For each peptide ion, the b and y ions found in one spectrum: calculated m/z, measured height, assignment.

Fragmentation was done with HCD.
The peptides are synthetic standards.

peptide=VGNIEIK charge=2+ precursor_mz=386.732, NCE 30
147.113	17	y1
157.097	15	b2
251.665	1	y4++
260.197	26	y2
271.140	7	b3
384.224	1	b4
389.239	14	y3
502.324	11	y4
616.366	20	y5
673.388	100	y6

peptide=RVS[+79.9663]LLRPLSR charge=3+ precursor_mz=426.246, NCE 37
175.119	25	y1
236.648	12	y4++
256.177	11	b2
262.151	10	y2
314.698	3	y5++
371.240	4	y6++
375.235	14	y3
427.782	6	y7++
472.288	100	y4

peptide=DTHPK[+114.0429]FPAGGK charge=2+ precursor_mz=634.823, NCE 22
147.113	3	y1
204.134	3	y2
261.156	8	y3
332.193	1	y4
354.141	67	b3
429.246	15	y5
451.194	1	b4
458.256	22	y8++
526.785	74	y9++
561.770	2	b10++
576.314	8	y6
577.309	70	y10++
693.331	6	b5
818.452	3	y7
840.400	12	b6
915.505	100	y8
1008.490	7	b8
1052.564	1	y9
1065.511	3	b9
1122.533	4	b10